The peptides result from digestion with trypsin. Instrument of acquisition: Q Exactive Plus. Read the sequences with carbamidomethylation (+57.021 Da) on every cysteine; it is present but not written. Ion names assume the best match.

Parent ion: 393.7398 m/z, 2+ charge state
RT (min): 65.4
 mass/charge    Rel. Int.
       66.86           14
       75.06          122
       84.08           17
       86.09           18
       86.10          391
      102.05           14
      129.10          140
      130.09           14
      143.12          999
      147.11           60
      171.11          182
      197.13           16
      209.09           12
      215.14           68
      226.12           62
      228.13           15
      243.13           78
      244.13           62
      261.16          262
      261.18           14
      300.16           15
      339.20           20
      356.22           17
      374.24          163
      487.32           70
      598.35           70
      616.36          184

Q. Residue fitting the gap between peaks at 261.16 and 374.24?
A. The gap is 113.08, which matches leucine or isoleucine (L/I), residue mass 113.08.

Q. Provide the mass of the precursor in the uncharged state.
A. 785.465 Da [(m/z − 1.00728) × 2].

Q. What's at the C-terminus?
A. K, that is, lysine.

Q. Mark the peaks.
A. 147.11: y1 +K, 261.16: y2 +N, 374.24: y3 +L, 487.32: y4 +I, 616.36: y5 +E, 171.11: b2 +GI, 300.16: b3 +E, 129.10: y1-H2O, 130.09: y1-NH3, 244.13: y2-NH3, 598.35: y5-H2O, 143.12: a2, 215.14: internal IE-CO, 228.13: internal LN, 243.13: internal IE, 356.22: internal IEI, 84.08: Imm-K-NH3, 86.10: Imm-L/I, 102.05: Imm-E

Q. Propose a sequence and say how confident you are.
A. GIEILNK (confidence 98%)